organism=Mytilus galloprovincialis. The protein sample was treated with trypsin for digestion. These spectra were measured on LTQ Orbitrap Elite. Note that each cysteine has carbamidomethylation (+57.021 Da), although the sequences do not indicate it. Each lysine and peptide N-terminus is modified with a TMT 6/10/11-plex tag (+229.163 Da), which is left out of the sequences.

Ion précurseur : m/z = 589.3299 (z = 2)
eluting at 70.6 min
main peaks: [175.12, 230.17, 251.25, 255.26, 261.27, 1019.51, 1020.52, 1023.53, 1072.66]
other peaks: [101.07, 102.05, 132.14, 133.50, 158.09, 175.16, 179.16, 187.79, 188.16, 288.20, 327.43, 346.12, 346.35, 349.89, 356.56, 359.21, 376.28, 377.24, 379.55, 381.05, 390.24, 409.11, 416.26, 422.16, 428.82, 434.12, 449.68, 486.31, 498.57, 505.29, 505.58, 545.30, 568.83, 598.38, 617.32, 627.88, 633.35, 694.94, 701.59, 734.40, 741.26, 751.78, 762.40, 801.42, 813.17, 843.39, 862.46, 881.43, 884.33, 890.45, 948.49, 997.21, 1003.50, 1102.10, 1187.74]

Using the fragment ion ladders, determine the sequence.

Precursor: m/z 589.3299; charge: 2+; neutral mass: 1176.645 Da.

y ions read from the C-terminal end; the starting point is water plus a proton (19.018):
y1 175.12: +156.10 = R
y2 288.20: +113.08 = L/I
y3 416.26: +128.06 = Q
y4 545.30: +129.04 = E
y6 801.42: +256.12 = maybe Q + Q
Last y -> MH+ (whole peptide): 376.23 = F with the terminal +229.16

b series, read from the N-terminus, starting from a proton (1.007):
b1 377.24: +376.23 = F with the terminal +229.16
b2 505.29: +128.05 = Q
b3 633.35: +128.06 = Q
b4 762.40: +129.05 = E
b5 890.45: +128.05 = Q
Last b ion to whole peptide (MH+, less water): 269.19 = a mass that would fit L/I + R

The spectrum is assigned to FQQEQLR, calculated mass 1176.645 Da. The masses do not tell L from I, so that choice is not read from the ladders.

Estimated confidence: 99%
Peak assignments: y1 at 175.12 | y2 at 288.20 | y3 at 416.26 | y4 at 545.30 | y6 at 801.42 | b1 at 377.24 | b2 at 505.29 | b3 at 633.35 | b4 at 762.40 | b5 at 890.45 | y1-NH3 at 158.09 | a4 at 734.40 | a5 at 862.46 | Q immonium at 101.07 | E immonium at 102.05 | tag ion at 230.17